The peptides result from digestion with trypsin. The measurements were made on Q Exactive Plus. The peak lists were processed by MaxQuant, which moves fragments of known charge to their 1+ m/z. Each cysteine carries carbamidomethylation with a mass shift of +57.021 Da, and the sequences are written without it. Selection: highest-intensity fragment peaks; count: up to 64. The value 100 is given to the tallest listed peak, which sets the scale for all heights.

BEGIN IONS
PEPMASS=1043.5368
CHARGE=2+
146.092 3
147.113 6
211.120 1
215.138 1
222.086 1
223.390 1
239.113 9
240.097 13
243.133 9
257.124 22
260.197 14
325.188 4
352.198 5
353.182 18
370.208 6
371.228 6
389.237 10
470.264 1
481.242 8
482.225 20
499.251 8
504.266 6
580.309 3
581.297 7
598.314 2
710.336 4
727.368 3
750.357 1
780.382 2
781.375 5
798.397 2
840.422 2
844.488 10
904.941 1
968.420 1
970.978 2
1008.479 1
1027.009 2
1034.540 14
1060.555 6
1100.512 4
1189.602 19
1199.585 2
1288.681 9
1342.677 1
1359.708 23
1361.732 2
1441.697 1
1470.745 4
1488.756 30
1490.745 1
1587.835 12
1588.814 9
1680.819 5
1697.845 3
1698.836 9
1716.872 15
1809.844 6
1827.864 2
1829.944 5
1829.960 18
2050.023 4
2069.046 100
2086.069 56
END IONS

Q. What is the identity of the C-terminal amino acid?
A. Lysine (K)

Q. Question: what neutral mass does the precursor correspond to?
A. First m/z − 1.00728, then × 2: 2085.059 Da.

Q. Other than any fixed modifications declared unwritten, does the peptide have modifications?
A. Nope.

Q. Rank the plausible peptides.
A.
1) QQLEVEAVETDRALDELK	confident

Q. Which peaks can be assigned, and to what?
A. 147.113 = y1+ +K, 260.197 = y2+ +L, 389.237 = y3+ +E, 504.266 = y4+ +D, 844.488 = y7+ +RAL, 1060.555 = y9+ +TD, 1189.602 = y10+ +E, 1288.681 = y11+ +V, 1359.708 = y12+ +A, 1488.756 = y13+ +E, 1587.835 = y14+ +V, 1716.872 = y15+ +E, 1829.944 = y16+ +L, 257.124 = b2+ +QQ, 370.208 = b3+ +L, 499.251 = b4+ +E, 598.314 = b5+ +V, 727.368 = b6+ +E, 798.397 = b7+ +A, 1697.845 = b15+, 371.228 = y3-H2O+, 1342.677 = y12-NH3+, 1470.745 = y13-H2O+, 1698.836 = y15-H2O+, 239.113 = b2-H2O+, 240.097 = b2-NH3+, 352.198 = b3-H2O+, 353.182 = b3-NH3+, 481.242 = b4-H2O+, 482.225 = b4-NH3+, 580.309 = b5-H2O+, 581.297 = b5-NH3+, 710.336 = b6-NH3+, 780.382 = b7-H2O+, 781.375 = b7-NH3+, 1680.819 = b15-NH3+, 840.422 = b15-H2O++, 1809.844 = b16-NH3+, 904.941 = b16-H2O++, 1034.540 = p-H2O++, 2086.069 = p+, 215.138 = int LE-CO, 243.133 = int LE, 470.264 = int QLEV